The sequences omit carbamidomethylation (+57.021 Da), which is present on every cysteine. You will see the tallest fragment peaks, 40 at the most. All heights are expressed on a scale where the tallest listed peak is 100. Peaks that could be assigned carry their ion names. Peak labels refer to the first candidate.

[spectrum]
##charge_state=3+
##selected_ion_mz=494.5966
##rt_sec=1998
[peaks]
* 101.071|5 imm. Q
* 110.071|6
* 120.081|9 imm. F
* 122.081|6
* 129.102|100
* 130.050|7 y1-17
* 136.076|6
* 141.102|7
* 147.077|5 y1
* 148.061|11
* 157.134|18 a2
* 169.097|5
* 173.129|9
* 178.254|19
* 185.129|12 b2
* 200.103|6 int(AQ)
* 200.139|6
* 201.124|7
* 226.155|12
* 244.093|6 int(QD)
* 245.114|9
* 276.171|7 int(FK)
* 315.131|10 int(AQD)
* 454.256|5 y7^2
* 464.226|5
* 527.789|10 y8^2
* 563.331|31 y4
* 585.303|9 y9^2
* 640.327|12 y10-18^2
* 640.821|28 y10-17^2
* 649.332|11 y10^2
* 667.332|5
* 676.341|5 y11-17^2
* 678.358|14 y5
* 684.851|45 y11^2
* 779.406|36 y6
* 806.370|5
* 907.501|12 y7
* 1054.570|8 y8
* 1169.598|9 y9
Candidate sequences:
1) IAQDFKTDLRFQ (confidence 0.99)
Molecular formula: C67H104N18O20
Monoisotopic mass: 1480.7674 Da
Share of listed intensity explained: 59%
Bonds covered: 9 of 11
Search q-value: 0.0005
Measured neutral mass: 1480.768 Da
Cleavage: one end was not made by the enzyme

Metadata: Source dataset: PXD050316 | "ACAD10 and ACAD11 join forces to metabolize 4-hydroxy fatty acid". Species sampled: Homo sapiens. Proteins were subjected to digestion with Glu-C. Instrument: Orbitrap Fusion Lumos, HCD.